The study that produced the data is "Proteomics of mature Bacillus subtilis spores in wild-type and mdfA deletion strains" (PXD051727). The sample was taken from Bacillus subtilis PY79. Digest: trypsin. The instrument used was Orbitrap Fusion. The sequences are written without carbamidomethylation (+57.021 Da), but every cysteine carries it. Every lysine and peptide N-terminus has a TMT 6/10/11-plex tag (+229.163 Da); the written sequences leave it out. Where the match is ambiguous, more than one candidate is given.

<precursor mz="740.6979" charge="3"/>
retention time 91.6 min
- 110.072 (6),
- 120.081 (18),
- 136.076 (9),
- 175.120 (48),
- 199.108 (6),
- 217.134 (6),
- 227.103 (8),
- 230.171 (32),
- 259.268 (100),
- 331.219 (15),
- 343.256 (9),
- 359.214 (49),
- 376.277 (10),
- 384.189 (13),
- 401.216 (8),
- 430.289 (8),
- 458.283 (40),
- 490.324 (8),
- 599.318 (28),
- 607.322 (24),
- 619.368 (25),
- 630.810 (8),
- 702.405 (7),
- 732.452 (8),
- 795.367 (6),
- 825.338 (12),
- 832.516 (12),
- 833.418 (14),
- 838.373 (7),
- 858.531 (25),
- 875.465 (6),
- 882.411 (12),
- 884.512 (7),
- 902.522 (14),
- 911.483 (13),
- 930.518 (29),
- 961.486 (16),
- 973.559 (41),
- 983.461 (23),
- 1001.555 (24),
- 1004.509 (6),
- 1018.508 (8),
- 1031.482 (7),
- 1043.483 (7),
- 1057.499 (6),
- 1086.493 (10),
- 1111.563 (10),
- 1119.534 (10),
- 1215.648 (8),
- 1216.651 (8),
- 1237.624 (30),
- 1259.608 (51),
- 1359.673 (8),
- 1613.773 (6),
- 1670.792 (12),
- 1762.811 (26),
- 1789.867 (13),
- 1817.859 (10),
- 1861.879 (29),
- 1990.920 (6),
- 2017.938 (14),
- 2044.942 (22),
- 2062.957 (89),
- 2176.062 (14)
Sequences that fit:
  EVPFGSDGVFTPEGFVER and a sodium ion in place of a proton (+21.982 Da), position not fixed by the fragments - 90%
Protein's organism: Bacillus subtilis
Observed mass: 2219.072 Da
Ion assignments: b1 = 359.214, y1 = 175.120, b2 = 458.283, whole tag = 230.171, y11 = 1237.624, y17 = 1861.879, y16 = 1762.811, y5 = 607.322, b7 = 983.461, imm(F) = 120.081, a1 = 331.219, y7 = 833.418, a15 = 1789.867, b14 = 1670.792, b15 = 1817.859, a2 = 430.289, b4 = 702.405, b13 = 1613.773